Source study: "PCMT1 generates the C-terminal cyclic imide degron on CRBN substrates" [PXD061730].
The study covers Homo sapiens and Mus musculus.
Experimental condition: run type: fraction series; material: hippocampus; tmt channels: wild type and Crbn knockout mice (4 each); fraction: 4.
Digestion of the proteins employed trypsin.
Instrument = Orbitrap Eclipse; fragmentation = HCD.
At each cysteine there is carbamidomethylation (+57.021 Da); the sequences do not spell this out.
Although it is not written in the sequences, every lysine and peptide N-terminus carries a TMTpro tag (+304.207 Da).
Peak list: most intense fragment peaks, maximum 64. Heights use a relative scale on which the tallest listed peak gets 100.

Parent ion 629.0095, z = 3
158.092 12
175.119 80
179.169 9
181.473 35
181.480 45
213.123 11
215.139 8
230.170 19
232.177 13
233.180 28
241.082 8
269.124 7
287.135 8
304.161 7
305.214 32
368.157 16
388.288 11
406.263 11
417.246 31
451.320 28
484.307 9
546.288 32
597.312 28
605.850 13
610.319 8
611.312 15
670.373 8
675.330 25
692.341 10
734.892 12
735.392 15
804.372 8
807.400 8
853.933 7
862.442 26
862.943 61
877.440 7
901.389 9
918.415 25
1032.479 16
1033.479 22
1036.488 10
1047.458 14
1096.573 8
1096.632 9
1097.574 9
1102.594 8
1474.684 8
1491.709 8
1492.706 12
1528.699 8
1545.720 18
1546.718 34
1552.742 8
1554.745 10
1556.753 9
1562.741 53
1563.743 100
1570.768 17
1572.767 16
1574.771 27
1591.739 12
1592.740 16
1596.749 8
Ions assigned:
175.119  y1 +R
304.161  y2 +E
417.246  y3 +L
546.288  y4 +E
675.330  y5 +E
804.372  y6 +E
918.415  y7 +N
1047.458  y8 +E
406.263  b1 +T
484.307  b3++ +KE
605.850  b5++ +NE
670.373  b6++ +E
734.892  b7++ +E
158.092  y1-NH3
287.135  y2-NH3
901.389  y7-NH3
305.214  tag ion
735.392  b7++ M+1
ID: TKENEEELER (0.99)
Modified residues: only the fixed ones
Intensity explained: 29%